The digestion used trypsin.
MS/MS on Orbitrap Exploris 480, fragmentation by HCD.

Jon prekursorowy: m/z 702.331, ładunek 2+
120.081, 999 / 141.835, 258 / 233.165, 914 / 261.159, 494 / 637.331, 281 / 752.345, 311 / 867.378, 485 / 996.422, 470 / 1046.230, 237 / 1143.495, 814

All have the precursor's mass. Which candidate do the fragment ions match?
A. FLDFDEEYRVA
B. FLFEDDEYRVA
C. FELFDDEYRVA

Result: B, FLFEDDEYRVA. Matches (b and y ions) = 3 for A, 6 for B and 3 for C.

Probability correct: 0.90
Assigned peaks: 120.081 (Imm-F) | 233.165 (a2) | 261.159 (b2) | 637.331 (y5) | 752.345 (y6) | 867.378 (y7) | 996.422 (y8) | 1143.495 (y9)